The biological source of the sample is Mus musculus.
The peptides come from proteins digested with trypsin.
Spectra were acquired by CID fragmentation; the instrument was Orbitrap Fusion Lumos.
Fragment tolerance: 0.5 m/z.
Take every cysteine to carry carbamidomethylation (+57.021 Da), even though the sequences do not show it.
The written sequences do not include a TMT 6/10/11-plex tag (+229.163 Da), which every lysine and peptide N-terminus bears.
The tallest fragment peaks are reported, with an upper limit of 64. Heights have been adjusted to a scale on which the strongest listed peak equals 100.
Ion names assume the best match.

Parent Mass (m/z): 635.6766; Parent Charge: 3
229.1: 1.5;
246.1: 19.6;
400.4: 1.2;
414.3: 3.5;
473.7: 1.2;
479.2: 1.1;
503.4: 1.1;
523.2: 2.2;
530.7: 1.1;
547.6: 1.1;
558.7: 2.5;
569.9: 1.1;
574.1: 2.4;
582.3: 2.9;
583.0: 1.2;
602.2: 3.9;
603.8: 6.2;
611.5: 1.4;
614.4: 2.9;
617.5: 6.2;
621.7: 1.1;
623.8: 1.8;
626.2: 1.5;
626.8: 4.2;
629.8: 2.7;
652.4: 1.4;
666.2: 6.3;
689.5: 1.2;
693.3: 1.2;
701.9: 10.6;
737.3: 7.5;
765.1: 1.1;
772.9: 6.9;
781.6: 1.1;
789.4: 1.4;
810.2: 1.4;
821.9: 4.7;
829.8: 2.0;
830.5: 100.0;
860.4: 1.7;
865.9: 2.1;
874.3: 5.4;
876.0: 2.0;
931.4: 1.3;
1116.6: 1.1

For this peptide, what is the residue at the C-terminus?
Arginine [R].

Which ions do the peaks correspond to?
246.1 y2 +AR; 574.1 y6; 789.4 y8 +SQ; 860.4 y9 +A; 931.4 y10 +A; 523.2 b7 2+; 1116.6 b8 +A; 558.7 b8 2+; 602.2 b9 2+ +S; 666.2 b10 2+ +Q; 701.9 b11 2+ +A; 772.9 b13 2+ +AA; 830.5 b14 2+ +D; 865.9 b15 2+ +A; 629.8 precursor-H2O 3+

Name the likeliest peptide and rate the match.
ALRQEFAASQAAADAR
Probability: 99%
Other candidates: none close

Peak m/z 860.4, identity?
The annotation at m/z 860.4 is y9, which stands for the last 9 residues (ASQAAADAR), charge 1+.

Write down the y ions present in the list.
y2, y6, y8, y9 and y10.